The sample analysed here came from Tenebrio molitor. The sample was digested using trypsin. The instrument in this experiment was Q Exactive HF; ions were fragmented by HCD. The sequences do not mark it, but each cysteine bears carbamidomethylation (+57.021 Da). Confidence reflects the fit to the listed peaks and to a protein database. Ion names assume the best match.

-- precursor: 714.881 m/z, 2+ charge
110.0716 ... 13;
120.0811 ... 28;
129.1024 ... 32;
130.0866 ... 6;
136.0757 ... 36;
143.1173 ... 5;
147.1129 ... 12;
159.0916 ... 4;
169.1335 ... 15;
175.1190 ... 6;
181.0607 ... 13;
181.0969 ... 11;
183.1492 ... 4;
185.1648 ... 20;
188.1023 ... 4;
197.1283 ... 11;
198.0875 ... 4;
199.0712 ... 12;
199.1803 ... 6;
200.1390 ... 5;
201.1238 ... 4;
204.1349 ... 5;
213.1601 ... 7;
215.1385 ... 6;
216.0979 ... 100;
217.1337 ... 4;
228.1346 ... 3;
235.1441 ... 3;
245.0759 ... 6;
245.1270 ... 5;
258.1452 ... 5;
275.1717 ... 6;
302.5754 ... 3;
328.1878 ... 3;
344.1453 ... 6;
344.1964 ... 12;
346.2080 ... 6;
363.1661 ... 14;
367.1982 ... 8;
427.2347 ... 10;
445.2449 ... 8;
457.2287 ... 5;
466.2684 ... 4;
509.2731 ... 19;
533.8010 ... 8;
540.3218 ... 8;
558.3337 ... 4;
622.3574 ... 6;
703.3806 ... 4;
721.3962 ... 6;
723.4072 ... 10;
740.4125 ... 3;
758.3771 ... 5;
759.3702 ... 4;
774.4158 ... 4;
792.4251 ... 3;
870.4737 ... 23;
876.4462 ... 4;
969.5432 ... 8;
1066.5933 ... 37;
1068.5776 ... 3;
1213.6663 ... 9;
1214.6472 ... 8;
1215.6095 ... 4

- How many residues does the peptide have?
  It contains 12 residues.

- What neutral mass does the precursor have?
  1427.747 Da, found by subtracting 1.00728 from the m/z and multiplying the difference by 2.

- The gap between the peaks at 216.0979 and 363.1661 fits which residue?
  The observed gap, 147.0682, agrees with the residue mass of phenylalanine (F), 147.0684.

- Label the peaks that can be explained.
  147.1129 y(1)
275.1717 y(2)
346.2080 y(3)
509.2731 y(4)
622.3574 y(5)
723.4072 y(6)
870.4737 y(7)
969.5432 y(8)
1066.5933 y(9)
533.8010 y(9)^2+
1213.6663 y(10)
216.0979 b(2)
363.1661 b(3)
129.1024 y(1)-H2O
130.0866 y(1)-NH3
258.1452 y(2)-NH3
198.0875 b(2)-H2O
199.0712 b(2)-NH3
188.1023 a(2)
169.1335 int. PV-CO
197.1283 int. PV
215.1385 int. TI
217.1337 int. FP-CO
245.1270 int. FP
344.1964 int. FPV
445.2449 int. PVFT
558.3337 int. PVFTI
721.3962 int. PVFTIY
120.0811 F immonium
136.0757 Y immonium

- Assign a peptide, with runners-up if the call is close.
  1. SQFPVFTIYAQK, 99%

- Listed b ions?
  b2 and b3.

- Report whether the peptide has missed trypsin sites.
  Count: 0.

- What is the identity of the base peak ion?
  m/z 216.0979 is due to b(2), that is, the first 2 residues (SQ), charge 1+.